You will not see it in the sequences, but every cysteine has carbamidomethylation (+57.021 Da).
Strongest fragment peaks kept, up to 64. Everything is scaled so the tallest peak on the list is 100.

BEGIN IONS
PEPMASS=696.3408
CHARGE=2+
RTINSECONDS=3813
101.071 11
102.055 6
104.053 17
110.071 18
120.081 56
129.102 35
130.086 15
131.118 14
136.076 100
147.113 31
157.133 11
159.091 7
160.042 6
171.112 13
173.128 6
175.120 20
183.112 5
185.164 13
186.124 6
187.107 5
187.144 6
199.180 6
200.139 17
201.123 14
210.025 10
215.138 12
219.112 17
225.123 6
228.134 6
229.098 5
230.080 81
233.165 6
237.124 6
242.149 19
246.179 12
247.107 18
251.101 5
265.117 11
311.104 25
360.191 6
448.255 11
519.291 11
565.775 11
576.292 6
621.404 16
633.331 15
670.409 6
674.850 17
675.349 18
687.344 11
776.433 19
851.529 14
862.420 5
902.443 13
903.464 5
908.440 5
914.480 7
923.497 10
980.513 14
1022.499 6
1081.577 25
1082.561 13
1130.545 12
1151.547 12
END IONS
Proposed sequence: YM(ox)TGFGTVAAMVK, high, 99%
Elemental formula: C62H98N14O18S2
Precursor mass error: +3.3 ppm
Bond coverage: 8 of 12
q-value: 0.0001
Precursor neutral mass: 1390.667 Da
Residues whose order the peaks leave open: Y1-M2, G6-V8, A10-M11
Peaks accounted for: 104.053 immonium M, 120.081 immonium F, 129.102 y1-H2O, 130.086 y1-NH3, 136.076 immonium Y, 147.113 y1, 242.149 int. VAA, 246.179 y2, 247.107 b2-CH4SO, 311.104 b2, 360.191 y3-NH3, 448.255 y4, 519.291 y5, 687.344 precursor-H2O++, 776.433 y8, 923.497 y9, 980.513 y10, 1081.577 y11

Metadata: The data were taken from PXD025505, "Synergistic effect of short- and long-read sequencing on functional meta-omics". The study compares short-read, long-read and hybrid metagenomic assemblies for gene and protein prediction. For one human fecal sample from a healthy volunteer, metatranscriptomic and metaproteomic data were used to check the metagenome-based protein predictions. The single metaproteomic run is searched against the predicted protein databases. Sample details: organism: human gut metagenome; material: feces; clinical group: healthy; extract: protein fraction from sequential DNA/RNA/protein extraction, in-gel tryptic digest. The peptides result from digestion with trypsin. Run on Q Exactive HF.